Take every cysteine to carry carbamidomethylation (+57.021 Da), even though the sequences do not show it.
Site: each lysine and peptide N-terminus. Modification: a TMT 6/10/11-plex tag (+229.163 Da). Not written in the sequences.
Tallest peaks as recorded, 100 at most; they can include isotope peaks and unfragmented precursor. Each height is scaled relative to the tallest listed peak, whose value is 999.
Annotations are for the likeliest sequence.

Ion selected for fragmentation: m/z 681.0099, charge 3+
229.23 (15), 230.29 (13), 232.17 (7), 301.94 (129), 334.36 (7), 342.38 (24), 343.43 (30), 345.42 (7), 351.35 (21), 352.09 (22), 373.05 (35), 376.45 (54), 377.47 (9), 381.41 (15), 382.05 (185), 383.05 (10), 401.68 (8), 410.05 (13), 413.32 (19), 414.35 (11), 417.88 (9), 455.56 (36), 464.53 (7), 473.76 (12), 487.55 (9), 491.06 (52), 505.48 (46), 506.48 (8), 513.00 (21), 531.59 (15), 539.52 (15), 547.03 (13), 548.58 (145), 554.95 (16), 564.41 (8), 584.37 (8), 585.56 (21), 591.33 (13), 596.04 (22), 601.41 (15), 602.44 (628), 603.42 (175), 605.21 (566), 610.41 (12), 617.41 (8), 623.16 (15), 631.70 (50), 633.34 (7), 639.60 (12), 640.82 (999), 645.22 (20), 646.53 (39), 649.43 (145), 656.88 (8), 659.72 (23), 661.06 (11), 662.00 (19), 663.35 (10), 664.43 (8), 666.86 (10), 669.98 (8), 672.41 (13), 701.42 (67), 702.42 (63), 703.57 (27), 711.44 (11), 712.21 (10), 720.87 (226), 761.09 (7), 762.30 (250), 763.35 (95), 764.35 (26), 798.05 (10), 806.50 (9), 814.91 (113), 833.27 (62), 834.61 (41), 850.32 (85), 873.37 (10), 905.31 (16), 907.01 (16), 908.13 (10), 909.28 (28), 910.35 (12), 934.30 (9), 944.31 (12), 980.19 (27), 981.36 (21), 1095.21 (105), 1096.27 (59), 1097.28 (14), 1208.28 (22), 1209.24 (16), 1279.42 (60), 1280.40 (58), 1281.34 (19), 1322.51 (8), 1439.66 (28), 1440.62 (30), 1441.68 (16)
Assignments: 301.94 y3++ or b4++, 343.43 b1, 382.05 y4++ or b5++, 548.58 b8++, 602.44 y3, 603.42 y3 isotope, 605.21 b9++, 762.30 y4 or b5, 850.32 y13++, 909.28 b6, 910.35 b6 isotope, 1095.21 b8, 1096.27 b8 isotope
Proposed peptide: LSGDCFADLACPEK, very high
Modified residues: only the fixed ones; Molecular formula: C82[13C]8H143N19[15N]2O28S2; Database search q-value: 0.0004; Protein: Slit homolog 2 protein (SLIT2, O94813); Position in protein: 496-509; Protein's organism: Homo sapiens; Residues whose order the peaks leave open: S2-F6, A7-D8, A10-C11, P12-K14

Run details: Taxonomy: Homo sapiens. Recorded for this sample: run type: fraction series; material: hiPSC-derived pancreatic endocrine cells and adult pancreatic islets (mixed in TMT pool); extract: basic pH reversed-phase peptide fraction. Cleavage enzyme: trypsin. Acquisition: CID on Orbitrap Fusion. The fragment scans are low resolution (about ±0.5 m/z).